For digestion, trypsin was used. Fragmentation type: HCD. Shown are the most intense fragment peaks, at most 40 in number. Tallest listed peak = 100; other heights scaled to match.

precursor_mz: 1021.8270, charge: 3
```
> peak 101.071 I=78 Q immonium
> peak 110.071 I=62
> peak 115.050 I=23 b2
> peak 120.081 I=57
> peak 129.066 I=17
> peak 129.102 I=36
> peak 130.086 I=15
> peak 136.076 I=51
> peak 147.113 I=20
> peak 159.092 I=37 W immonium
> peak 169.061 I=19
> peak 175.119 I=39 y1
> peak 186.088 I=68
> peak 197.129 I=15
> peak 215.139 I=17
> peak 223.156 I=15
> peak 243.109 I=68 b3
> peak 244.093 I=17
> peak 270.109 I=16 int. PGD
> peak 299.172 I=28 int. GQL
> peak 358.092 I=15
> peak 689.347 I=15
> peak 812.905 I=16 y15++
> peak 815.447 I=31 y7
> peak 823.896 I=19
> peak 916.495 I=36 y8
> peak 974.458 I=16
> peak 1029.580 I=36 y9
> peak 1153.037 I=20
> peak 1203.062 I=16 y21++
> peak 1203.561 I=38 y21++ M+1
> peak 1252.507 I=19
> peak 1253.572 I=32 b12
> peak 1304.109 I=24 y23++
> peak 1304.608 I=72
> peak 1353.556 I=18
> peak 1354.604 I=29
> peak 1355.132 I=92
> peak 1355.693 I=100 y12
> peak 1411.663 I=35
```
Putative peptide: GGQLTTTTEVENWPGDPNDLTGPLLMER, carrying a sodium ion in place of a proton (+21.982 Da) at an undetermined site (0.40)
Neutral mass: 3062.459 Da